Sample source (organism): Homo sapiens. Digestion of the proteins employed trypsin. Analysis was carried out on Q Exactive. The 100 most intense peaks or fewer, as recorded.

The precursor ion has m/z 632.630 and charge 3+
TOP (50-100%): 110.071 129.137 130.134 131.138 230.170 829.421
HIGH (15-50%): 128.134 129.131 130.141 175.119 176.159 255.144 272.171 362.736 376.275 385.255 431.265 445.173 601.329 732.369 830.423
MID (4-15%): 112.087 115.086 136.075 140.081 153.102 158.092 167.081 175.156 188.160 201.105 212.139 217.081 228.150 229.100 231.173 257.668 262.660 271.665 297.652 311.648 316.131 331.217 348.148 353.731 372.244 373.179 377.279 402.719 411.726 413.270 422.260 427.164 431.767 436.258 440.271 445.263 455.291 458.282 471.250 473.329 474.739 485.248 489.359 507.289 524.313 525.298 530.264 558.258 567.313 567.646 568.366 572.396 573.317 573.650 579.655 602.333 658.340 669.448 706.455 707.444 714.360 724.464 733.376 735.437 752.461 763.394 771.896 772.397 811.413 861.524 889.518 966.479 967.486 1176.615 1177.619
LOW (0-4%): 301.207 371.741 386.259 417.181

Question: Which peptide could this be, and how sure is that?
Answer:
- (tmt)-S(ph)RS(ph)PLHPMSEIPR, near certain

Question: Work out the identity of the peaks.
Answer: 110.071: imm H, 112.087: imm R-NH3, 128.134: reporter ion, 129.131: reporter ion, 129.137: reporter ion, 130.134: reporter ion, 130.141: reporter ion, 131.138: reporter ion, 158.092: y1-NH3+, 175.119: y1+, 228.150: b2-H3PO4++, 230.170: cleaved tag, 231.173: cleaved tag iso1, 255.144: y2-NH3+, 272.171: y2+, 311.648: b3-H3PO4++, 316.131: int. PMS, 385.255: y3+, 386.259: y3+ iso1, 445.173: int. PMSE, 455.291: b2-H3PO4+, 474.739: y8-H2O++, 485.248: b6-H3PO4++, 558.258: int. PMSEI, 601.329: y5+, 602.333: y5+ iso1, 714.360: y6-H2O+, 732.369: y6+, 733.376: y6+ iso1, 811.413: y7-H2O+, 829.421: y7+, 830.423: y7+ iso1, 966.479: y8+, 967.486: y8+ iso1, 1176.615: y10+, 1177.619: y10+ iso1